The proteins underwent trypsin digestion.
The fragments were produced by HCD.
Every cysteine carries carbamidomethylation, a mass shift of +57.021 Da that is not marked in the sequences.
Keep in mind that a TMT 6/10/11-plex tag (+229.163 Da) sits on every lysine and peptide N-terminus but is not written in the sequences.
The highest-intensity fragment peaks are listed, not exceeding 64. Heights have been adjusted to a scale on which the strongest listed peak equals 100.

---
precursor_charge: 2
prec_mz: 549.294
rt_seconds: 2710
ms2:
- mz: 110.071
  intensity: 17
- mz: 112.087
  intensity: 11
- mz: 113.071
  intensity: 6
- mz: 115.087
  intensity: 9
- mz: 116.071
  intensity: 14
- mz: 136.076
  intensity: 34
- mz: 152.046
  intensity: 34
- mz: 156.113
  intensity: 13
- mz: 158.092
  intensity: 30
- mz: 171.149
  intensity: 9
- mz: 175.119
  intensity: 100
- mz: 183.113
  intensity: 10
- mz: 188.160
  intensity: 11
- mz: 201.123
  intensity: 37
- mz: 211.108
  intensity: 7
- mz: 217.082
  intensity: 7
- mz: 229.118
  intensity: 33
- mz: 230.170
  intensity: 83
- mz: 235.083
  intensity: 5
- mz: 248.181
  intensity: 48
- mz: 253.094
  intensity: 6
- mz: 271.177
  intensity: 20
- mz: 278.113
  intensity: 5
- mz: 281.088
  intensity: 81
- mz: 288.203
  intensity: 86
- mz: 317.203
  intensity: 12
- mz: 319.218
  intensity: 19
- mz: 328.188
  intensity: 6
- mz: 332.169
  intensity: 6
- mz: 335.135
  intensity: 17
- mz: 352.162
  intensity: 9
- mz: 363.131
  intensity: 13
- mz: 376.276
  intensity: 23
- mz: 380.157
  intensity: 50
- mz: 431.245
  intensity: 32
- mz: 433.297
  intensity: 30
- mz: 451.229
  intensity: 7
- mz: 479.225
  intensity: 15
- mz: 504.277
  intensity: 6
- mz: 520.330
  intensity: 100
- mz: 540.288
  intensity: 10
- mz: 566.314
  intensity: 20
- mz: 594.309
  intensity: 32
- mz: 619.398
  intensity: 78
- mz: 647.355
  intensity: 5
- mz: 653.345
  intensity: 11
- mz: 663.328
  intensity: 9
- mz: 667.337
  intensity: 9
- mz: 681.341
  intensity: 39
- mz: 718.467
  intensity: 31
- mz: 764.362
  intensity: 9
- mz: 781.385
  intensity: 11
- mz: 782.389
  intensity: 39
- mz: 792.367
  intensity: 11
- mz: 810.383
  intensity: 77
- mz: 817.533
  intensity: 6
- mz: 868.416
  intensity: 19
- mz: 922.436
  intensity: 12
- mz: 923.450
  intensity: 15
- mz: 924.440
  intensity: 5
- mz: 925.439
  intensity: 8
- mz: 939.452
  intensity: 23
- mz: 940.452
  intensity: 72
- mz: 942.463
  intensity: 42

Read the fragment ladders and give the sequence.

The precursor appears at m/z 549.294 with charge 2+; its neutral mass is 1096.573 Da.

y ladder, read from the C-terminal end, beginning with water plus a proton (19.018):
y1 175.119: +156.101 = R
y2 288.203: +113.084 = L/I
y4 504.277: +216.074 = tentatively D + T, or E + S, order unknown
y5 667.337: +163.060 = Y
y6 781.385: +114.048 = N
Difference between MH+ and the last y ion: 316.20 = S with the terminal +229.16

Take a proton (1.007) as the start and read the b series from the N-terminus:
b1 317.203: +316.196 = S with the terminal +229.16
b2 431.245: +114.042 = N
b3 594.309: +163.064 = Y
b4 681.341: +87.032 = S
b5 810.383: +129.042 = E
From the last b ion to the whole peptide (MH+ - H2O): 269.19 = tentatively L/I + R, order unknown

The matched peptide reads SNYSELR and has a calculated mass of 1096.572 Da. Telling L from I takes more than these masses.

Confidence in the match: 0.99
Assignments: 112.087 = R-NH3 immonium | 136.076 = Y immonium | 158.092 = y1-NH3 | 175.119 = y1 | 230.170 = tag ion | 271.177 = y2-NH3 | 288.203 = y2 | 317.203 = b1 | 431.245 = b2 | 504.277 = y4 | 540.288 = p-H2O²⁺ | 566.314 = a3 | 594.309 = b3 | 653.345 = a4 | 663.328 = b4-H2O | 667.337 = y5 | 681.341 = b4 | 764.362 = y6-NH3 | 781.385 = y6 | 782.389 = a5 | 792.367 = b5-H2O | 810.383 = b5